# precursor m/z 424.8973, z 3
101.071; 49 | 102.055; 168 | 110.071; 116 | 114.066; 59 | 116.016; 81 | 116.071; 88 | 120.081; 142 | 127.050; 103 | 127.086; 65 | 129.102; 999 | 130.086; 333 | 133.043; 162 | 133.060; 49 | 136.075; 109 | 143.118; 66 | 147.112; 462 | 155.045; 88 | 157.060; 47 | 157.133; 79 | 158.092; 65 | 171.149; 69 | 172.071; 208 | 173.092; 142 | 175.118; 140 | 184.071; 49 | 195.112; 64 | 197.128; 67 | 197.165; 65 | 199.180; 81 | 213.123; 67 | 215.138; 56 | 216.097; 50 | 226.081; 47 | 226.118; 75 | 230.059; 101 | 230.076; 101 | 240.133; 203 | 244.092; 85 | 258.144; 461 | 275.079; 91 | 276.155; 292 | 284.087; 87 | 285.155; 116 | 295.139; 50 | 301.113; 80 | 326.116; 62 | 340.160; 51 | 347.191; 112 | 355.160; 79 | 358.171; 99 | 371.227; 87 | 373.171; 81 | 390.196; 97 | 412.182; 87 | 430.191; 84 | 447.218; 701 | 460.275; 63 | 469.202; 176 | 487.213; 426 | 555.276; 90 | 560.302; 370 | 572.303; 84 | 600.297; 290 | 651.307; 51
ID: (cam)-GDKELLIGNEK (moderate, 70%)
Measured neutral mass: 1271.670 Da
Marked peaks:
102.055: E immonium
129.102: y1-H2O
130.086: y1-NH3
147.112: y1
172.071: internal-GN
216.097: internal-NE-CO
226.081: internal-NE-H2O
230.076: b2
244.092: internal-NE
258.144: y2-H2O
276.155: y2
285.155: internal-IGN
301.113: internal-GNE
340.160: b3-H2O
358.171: b3
371.227: internal-KEL
373.171: y3-NH3
390.196: y3
430.191: y4-NH3
447.218: y4
469.202: b4-H2O
487.213: b4
555.276: b10-NH3++
560.302: y5
572.303: a5
600.297: b5

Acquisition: Biological source: Rattus norvegicus. Sample details: method: nanoLC-MS/MS, data-dependent acquisition, label-free. The proteins were cleaved with trypsin.